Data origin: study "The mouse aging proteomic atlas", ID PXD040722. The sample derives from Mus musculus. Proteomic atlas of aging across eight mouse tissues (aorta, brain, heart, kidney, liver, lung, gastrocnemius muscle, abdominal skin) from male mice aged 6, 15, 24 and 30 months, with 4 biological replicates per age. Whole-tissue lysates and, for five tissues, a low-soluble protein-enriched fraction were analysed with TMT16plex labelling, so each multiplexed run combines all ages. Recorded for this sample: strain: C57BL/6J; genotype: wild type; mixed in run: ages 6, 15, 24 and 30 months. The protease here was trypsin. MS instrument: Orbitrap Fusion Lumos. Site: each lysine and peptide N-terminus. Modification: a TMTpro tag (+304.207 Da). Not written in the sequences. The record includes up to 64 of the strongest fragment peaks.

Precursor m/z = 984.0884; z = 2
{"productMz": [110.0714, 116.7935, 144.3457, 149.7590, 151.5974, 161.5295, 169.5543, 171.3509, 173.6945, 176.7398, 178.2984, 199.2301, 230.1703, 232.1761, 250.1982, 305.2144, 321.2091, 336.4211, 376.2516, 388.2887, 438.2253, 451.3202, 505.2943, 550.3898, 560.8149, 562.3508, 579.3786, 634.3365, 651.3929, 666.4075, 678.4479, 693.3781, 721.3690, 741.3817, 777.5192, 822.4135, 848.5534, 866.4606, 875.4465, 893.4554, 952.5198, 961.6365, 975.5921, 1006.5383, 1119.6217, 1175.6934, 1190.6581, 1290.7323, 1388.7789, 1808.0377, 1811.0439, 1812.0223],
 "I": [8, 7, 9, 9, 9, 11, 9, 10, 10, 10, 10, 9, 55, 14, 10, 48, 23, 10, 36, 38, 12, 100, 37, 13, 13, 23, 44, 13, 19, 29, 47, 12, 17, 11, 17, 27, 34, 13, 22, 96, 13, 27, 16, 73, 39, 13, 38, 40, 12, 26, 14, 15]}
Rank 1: AEESTAIIAVVQK
Reliability: 99%
Not ruled out: -
Molecular formula: C75[13C]14H153N17[15N]4O27
Error: +1.4 ppm
Cleavages seen: 12 of 12
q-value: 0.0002
Taxon: Mus musculus
Neutral mass: 1966.162 Da
Peaks accounted for: {"451.3202": "y1", "579.3786": "y2", "678.4479": "y3", "777.5192": "y4", "848.5534": "y5", "961.6365": "y6", "376.2516": "b1", "505.2943": "b2", "634.3365": "b3", "721.3690": "b4", "822.4135": "b5", "893.4554": "b6", "1006.5383": "b7", "1119.6217": "b8", "1190.6581": "b9", "562.3508": "y2-NH3", "875.4465": "b6-H2O", "693.3781": "a4", "305.2144": "intact tag"}